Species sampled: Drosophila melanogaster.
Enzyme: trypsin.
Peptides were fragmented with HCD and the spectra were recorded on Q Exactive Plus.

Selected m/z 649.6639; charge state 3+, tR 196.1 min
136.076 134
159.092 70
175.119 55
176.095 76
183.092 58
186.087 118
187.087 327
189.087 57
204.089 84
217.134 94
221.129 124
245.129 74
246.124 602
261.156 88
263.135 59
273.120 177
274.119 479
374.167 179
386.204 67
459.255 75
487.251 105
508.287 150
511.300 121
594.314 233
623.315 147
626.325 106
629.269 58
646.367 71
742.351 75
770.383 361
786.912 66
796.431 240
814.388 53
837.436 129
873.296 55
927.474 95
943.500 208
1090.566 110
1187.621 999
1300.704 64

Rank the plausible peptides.
- SWTSGQLPFFGLDHINK (secure)

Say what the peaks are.
261.156 (y2), 511.300 (y4), 626.325 (y5), 796.431 (y7), 943.500 (y8), 1090.566 (y9), 1187.621 (y10), 594.314 (y10 2+), 1300.704 (y11), 786.912 (y14 2+), 837.436 (y15 2+), 274.119 (b2), 629.269 (b6-H2O), 742.351 (b7-H2O), 246.124 (a2), 186.087 (GQ internal), 189.087 (TS internal), 217.134 (PF-CO internal), 245.129 (PF internal), 273.120 (SGQ internal), 374.167 (TSGQ internal), 386.204 (SGQL internal), 159.092 (W immonium)

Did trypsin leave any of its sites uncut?
None present.

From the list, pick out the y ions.
y2, y4, y5, y7, y8, y9, y10, y11, y14 and y15.

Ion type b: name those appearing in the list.
b2.

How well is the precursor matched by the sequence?
The calculated m/z is 649.6635, so the error is +0.6 ppm.